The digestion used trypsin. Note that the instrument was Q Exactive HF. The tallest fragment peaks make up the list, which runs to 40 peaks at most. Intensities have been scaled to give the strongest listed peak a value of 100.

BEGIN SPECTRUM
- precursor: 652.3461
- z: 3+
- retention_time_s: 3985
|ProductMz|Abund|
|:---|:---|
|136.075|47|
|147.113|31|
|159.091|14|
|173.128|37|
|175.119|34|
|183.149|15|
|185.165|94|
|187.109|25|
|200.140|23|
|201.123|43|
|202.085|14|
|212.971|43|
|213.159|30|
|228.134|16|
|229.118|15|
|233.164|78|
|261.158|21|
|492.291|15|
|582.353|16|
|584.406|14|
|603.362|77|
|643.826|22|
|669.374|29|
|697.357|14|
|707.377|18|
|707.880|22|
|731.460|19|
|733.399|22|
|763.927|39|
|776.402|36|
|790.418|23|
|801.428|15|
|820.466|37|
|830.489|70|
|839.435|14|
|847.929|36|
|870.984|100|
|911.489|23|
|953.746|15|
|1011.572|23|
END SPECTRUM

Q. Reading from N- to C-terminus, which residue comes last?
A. R = arginine.

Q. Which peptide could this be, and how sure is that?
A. FLDNGAC(pam)GYVLKPAFLR, probability 99%

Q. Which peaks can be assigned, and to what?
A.
  136.075 imm(Y)
  175.119 y1+
  233.164 a2+
  261.158 b2+
  582.353 y10++
  603.362 y5+
  669.374 y11++
  731.460 y6+
  733.399 y13++
  790.418 y14++
  839.435 y15-NH3++
  847.929 y15++

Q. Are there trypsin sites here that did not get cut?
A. The peptide contains none.

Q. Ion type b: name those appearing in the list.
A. b2.